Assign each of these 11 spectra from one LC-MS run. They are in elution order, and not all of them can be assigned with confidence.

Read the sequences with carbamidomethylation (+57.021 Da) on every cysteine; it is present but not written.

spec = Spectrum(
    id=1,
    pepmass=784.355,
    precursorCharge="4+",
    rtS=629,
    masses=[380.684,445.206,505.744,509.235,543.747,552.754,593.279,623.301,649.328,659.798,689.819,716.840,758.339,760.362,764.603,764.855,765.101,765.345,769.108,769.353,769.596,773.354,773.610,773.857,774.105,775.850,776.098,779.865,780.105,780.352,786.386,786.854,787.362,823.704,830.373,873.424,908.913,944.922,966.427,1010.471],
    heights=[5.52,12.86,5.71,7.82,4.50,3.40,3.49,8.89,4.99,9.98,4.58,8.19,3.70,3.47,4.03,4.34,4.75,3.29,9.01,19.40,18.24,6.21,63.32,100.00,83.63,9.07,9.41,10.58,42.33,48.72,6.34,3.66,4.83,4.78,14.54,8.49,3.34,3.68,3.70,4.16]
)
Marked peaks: {"649.328": "y6", "786.386": "y7 +H", "873.424": "y8 +S", "1010.471": "y9 +H", "505.744": "y9++", "689.819": "y13++", "758.339": "y14++ +H", "786.854": "y15++ +G", "830.373": "y16++ +S", "908.913": "y17++ +R[Deamidated]", "966.427": "y18++ +D", "623.301": "b6", "760.362": "b7 +H", "380.684": "b7++", "445.206": "b8++ +E", "509.235": "b9++ +Q", "552.754": "b10++ +S", "659.798": "b12++ +VD", "769.353": "y7-NH3", "543.747": "b10-H2O++", "593.279": "b11-H2O++", "780.105": "parent-NH3++++", "780.352": "parent-NH3++++ isotope", "787.362": "y15++ isotope"}
Top hit: GRQGSHHEQSVDR[Deamidated]SGHSGSHHSHTTSQGR
Conf.: strong, 90%
Alternatives: nothing close
Molecular formula: C122H188N52O47 | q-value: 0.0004 | From protein: Filaggrin (FLG, P20930) | Taxon: Homo sapiens

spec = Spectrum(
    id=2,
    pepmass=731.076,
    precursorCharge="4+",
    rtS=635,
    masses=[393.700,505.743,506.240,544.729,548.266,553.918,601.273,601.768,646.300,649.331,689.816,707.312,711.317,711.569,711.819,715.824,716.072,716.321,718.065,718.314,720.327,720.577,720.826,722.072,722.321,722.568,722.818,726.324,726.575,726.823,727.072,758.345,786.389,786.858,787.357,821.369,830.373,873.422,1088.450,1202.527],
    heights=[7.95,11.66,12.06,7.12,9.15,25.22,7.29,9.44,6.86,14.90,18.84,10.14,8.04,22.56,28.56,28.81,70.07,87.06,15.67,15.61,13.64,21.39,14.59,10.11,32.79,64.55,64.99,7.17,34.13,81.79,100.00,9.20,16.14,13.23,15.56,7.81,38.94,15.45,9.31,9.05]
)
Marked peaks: {"649.331": "y6", "786.389": "y7 +H", "393.700": "y7++", "873.422": "y8 +S", "505.743": "y9++ +H", "646.300": "y12++ +GSH", "689.816": "y13++ +S", "758.345": "y14++ +H", "786.858": "y15++ +G", "830.373": "y16++ +S", "553.918": "y16+++", "821.369": "y16-H2O++", "1088.450": "b10-NH3", "544.729": "b10-NH3++", "726.575": "parent-H2O++++", "726.823": "parent-NH3++++", "727.072": "parent-NH3++++ isotope", "787.357": "y15++ isotope"}
Top hit: QGSHHEQSVDR[Deamidated]SGHSGSHHSHTTSQGR
Conf.: very weak, 35%
Alternatives: anything else (moderate, 65%)

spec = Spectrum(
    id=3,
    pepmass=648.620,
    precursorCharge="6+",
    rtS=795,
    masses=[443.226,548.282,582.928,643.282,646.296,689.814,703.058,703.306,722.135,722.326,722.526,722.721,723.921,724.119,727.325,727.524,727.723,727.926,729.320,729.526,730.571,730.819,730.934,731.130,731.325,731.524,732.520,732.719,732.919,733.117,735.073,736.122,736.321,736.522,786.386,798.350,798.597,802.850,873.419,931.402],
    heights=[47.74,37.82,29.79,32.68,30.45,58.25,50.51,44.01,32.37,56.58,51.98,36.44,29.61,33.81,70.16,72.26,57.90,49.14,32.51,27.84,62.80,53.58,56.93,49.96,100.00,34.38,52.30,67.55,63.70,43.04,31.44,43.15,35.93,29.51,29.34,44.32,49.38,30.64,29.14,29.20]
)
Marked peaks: {"548.282": "y5", "786.386": "y7 +HT", "873.419": "y8 +S", "646.296": "y12++", "689.814": "y13++ +S", "582.928": "y17+++", "931.402": "y18++ +D"}
Top hit: GHPGSSRGGRQGYHHEHSVDSSGHSGSHHSHTTSQGR isolated at M+2
Conf.: very weak, 35%
Alternatives: GHPGSSRGGRQ[Deamidated]GYHHEHSVDSSGHSGSHHSHTTSQGR isolated at M+1 (very weak, 25%); anything else (weak, 40%)
The extra dalton could be deamidation or an isotope peak.

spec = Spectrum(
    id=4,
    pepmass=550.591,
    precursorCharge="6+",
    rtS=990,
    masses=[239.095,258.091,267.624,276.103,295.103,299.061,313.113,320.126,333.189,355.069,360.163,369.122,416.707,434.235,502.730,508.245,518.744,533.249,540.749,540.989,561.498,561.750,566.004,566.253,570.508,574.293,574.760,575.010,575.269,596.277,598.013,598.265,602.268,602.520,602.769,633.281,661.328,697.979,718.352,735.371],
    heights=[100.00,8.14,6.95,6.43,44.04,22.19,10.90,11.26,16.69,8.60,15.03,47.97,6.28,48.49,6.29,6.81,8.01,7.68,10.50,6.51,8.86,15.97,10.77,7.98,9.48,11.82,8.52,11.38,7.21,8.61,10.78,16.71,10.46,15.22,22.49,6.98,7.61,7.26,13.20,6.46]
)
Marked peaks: {"333.189": "y3 +TGR", "434.235": "y4 +T", "267.624": "b5++", "360.163": "b7++ +GQ", "416.707": "b8++ +I", "502.730": "b10++ +GD"}
Top hit: HGTTHGQIGDTTGHSHSGHGQSTQ[Deamidated]RGSRTTGR isolated at M+1
Conf.: very weak, 20%
Alternatives: HGTTHGQIGDTTGHSHSGHGQ[Deamidated]STQRGSRTTGR isolated at M+1 (very weak, 20%); HGTTHGQIGDTTGHSHSGHGQSTQRGSRTTGR isolated at M+2 (very weak, 20%); anything else (weak, 40%)
The extra dalton could be deamidation or an isotope peak.

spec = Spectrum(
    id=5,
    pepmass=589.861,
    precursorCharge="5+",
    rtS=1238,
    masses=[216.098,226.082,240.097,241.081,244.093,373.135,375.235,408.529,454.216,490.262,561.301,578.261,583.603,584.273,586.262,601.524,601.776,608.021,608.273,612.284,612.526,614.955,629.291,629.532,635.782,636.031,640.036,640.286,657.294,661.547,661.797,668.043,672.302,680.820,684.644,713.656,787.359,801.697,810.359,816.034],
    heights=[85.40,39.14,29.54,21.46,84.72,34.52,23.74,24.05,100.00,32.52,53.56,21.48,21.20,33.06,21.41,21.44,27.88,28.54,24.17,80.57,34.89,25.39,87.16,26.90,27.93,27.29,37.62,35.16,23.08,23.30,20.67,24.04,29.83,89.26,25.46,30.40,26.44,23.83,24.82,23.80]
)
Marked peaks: {"375.235": "y3 +ISR", "490.262": "y4 +D", "561.301": "y5 +A", "408.529": "y11+++", "680.820": "y12++ +H", "454.216": "y12+++", "583.603": "y16+++", "629.291": "y17+++ +H", "244.093": "b2 +NE", "373.135": "b3 +E", "672.302": "y12-NH3++", "226.082": "b2-H2O", "216.098": "a2", "586.262": "parent-H2O^5"}
Top hit: NEEQSGDGSRHSGSR[Deamidated]HHEASTHADISR
Conf.: very weak, 30%
Alternatives: NEEQSGDGSR[Deamidated]HSGSRHHEASTHADISR (very weak, 5%); anything else (moderate, 65%)
The fragments leave the site open.

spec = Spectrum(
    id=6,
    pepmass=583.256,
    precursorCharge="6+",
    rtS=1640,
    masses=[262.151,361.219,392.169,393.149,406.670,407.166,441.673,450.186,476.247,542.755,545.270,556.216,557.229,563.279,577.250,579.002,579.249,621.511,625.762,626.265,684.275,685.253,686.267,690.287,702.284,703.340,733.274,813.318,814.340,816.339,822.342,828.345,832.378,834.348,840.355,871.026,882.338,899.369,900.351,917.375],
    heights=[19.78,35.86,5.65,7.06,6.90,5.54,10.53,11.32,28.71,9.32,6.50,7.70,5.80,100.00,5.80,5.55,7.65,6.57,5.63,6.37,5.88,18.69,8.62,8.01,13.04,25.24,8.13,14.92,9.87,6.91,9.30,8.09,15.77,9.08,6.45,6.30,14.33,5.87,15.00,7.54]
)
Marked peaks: {"262.151": "y2 +SR", "361.219": "y3 +V", "476.247": "y4 +D", "563.279": "y5 +S", "702.284": "b6", "917.375": "b8 +QS", "822.342": "b16++", "545.270": "y5-H2O", "392.169": "b4-H2O", "393.149": "b4-NH3", "556.216": "b5-NH3", "684.275": "b6-H2O", "685.253": "b6-NH3", "813.318": "b7-NH3", "406.670": "b7-H2O++", "407.166": "b7-NH3++", "899.369": "b8-H2O", "900.351": "b8-NH3", "450.186": "b8-H2O++", "557.229": "b10-H2O++"}
Top hit: QGSHYEQSVDSSGHSGSHHSHTTSQERSDVSR isolated at M+1
Conf.: weak, 45%
Alternatives: QGSHYEQSVDSSGHSGSHHSHTTSQ[Deamidated]ERSDVSR (very weak, 15%); anything else (weak, 40%)
The extra dalton could be deamidation or an isotope peak.

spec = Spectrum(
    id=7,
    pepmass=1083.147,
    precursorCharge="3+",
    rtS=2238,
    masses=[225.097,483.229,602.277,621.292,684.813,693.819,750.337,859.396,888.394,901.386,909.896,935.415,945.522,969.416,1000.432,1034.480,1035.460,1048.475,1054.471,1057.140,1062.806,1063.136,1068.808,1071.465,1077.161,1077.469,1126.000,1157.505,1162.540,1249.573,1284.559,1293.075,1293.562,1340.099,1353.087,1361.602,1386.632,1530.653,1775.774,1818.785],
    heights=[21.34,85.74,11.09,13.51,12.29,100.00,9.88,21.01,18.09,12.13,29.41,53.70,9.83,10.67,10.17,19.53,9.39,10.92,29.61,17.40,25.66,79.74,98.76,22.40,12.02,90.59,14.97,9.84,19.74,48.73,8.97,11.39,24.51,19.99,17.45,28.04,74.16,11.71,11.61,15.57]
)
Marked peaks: {"621.292": "y6", "750.337": "y7 +E", "935.415": "y9 +GQ", "1034.480": "y10 +V", "1162.540": "y11 +Q", "1249.573": "y12 +S", "1386.632": "y13 +H", "693.819": "y13++", "225.097": "b2 +HS", "684.813": "y13-H2O++"}
Top hit: HSGSRHHEAASWADSSRHSQVGQEQSSGSR isolated at M+2
Conf.: moderate, 80%
Alternatives: HSGSRHHEAASWADSSRHSQ[Deamidated]VGQEQSSGSR isolated at M+1 (very weak, 5%)
The extra dalton could be deamidation or an isotope peak.
From protein: Filaggrin (FLG, P20930) | Taxon: Homo sapiens

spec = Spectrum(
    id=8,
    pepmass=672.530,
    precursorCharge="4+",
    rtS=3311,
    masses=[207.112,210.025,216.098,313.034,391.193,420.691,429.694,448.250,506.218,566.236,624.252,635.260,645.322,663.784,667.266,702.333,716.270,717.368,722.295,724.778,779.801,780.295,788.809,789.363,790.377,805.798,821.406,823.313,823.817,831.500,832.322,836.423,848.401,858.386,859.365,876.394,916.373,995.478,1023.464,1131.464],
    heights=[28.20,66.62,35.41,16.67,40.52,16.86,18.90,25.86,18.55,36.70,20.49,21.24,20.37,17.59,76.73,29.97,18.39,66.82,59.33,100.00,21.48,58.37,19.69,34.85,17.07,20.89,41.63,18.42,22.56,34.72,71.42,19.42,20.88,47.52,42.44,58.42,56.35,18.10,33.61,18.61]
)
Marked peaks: {"391.193": "y3 +SER", "506.218": "y4 +D", "635.260": "y5 +E", "722.295": "y6 +S", "916.373": "y8 +GH", "1131.464": "y10 +SQ", "566.236": "y10++", "667.266": "y12++ +SD", "724.778": "y13++ +D", "788.809": "y14++ +Q", "832.322": "y15++ +S", "702.333": "b6", "789.363": "b7 +S", "876.394": "b8 +S", "1023.464": "b9 +F", "716.270": "y13-NH3++", "779.801": "y14-H2O++", "780.295": "y14-NH3++", "823.313": "y15-H2O++", "823.817": "y15-NH3++", "858.386": "b8-H2O", "429.694": "b8-H2O++", "848.401": "a8", "216.098": "int. SQ"}
Top hit: TSRNWGSSFSQDSDSQGHSEDSER isolated at M+1
Conf.: very strong, 99%
Alternatives: nothing close
Molecular formula: C106H156N36O47 | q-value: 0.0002 | From protein: Filaggrin (FLG, P20930) | Taxon: Homo sapiens

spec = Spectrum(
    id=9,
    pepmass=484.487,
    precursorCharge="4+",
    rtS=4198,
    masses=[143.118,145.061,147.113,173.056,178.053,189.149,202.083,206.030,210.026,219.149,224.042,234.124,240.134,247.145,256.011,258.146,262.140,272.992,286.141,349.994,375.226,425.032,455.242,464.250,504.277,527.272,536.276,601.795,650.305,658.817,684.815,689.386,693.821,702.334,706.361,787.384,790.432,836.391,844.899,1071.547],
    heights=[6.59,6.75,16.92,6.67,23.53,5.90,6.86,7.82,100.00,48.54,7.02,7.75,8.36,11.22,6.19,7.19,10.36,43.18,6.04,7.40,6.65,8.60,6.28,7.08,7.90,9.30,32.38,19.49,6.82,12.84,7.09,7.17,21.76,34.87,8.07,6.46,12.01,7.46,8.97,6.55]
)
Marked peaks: {"147.113": "y1 +K", "262.140": "y2 +D", "375.226": "y3 +L", "689.386": "y6 +GKE", "790.432": "y7 +T", "464.250": "y8++ +H", "1071.547": "y10 +GS", "536.276": "y10++", "601.795": "y11++ +M", "658.817": "y12++ +N", "702.334": "y13++ +S", "787.384": "y15++ +GL", "844.899": "y16++ +N[Deamidated]", "247.145": "b2 +VF", "455.242": "y8-H2O++", "527.272": "y10-H2O++", "650.305": "y12-NH3++", "693.821": "y13-NH3++", "836.391": "y16-NH3++", "219.149": "a2", "145.061": "int. GS", "173.056": "int. N[Deamidated]G", "202.083": "int. SN", "240.134": "int. KE-H2O", "258.146": "int. KE", "286.141": "int. N[Deamidated]GL"}
Top hit: VFN[Deamidated]GLSNMGSHTGKELDK
Conf.: very strong, 98%
Alternatives: nothing close
Molecular formula: C82H131N23O29S | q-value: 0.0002 | From protein: Suprabasin (SBSN, Q6UWP8) | Taxon: Homo sapiens

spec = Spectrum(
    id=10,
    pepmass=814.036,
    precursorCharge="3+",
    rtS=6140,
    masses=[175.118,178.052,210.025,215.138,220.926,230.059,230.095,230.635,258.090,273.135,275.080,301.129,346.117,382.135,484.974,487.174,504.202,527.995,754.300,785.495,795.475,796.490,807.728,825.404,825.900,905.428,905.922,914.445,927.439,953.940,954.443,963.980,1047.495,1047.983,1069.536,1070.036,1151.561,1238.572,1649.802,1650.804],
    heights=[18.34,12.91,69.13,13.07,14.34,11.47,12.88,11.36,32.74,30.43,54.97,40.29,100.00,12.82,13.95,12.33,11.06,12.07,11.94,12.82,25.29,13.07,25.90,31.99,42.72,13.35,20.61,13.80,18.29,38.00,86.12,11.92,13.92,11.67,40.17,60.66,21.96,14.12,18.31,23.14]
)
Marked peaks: {"1238.572": "y10", "1649.802": "y14", "825.404": "y14++", "905.428": "y15++ +C", "953.940": "y16++ +P", "275.080": "b2 +CN", "346.117": "b3 +A", "825.900": "y14++ isotope", "905.922": "y15++ isotope", "954.443": "y16++ isotope", "1650.804": "y14 isotope"}
Top hit: CNAWPCPNTVDCFVSRPTEK isolated at M+2
Conf.: strong, 90%
Alternatives: nothing close
Molecular formula: C103H156N30O33S3 | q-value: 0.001 | From protein: Gap junction beta-2 protein (GJB2, P29033) | Taxon: Homo sapiens

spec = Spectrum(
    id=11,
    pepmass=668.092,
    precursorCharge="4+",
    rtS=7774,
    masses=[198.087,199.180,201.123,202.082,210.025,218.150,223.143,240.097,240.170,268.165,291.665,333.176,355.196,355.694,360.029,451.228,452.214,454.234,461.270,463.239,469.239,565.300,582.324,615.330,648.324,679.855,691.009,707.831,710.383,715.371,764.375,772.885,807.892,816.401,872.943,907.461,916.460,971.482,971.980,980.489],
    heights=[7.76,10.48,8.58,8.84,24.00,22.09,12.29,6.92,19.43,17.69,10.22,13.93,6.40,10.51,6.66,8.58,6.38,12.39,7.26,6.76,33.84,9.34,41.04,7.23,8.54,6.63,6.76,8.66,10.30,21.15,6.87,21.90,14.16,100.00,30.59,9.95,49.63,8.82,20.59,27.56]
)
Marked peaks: {"218.150": "y2 +AK", "333.176": "y3 +D", "461.270": "y4 +K", "615.330": "y11++", "679.855": "y12++ +E", "715.371": "y13++ +A", "772.885": "y14++ +D", "816.401": "y15++ +S", "872.943": "y16++ +I", "916.460": "y17++ +S", "980.489": "y18++ +Q", "268.165": "b2 +[Delta:H(2)C(2)]-QI", "355.196": "b3 +S", "469.239": "b4 +N", "582.324": "b5 +L", "710.383": "b6 +Q", "201.123": "y2-NH3", "764.375": "y14-NH3++", "807.892": "y15-NH3++", "971.482": "y18-H2O++", "971.980": "y18-NH3++", "451.228": "b4-H2O", "452.214": "b4-NH3", "565.300": "b5-NH3", "907.461": "b8-H2O", "240.170": "a2", "202.082": "int. SN"}
Top hit: [Delta:H(2)C(2)]-QISNLQQSISDAEQRGENALKDAK
Conf.: strong, 90%
Alternatives: nothing close
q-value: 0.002 | From protein: Keratin, type II cytoskeletal 1 (KRT1, P04264) | Taxon: Homo sapiens

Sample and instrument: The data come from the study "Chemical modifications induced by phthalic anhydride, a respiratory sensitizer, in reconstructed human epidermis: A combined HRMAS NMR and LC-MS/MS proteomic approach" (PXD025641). Sample from Homo sapiens. Recorded for this sample: material: reconstructed human epidermis. Enzyme used for proteolysis: trypsin. MS instrument: Q Exactive HF.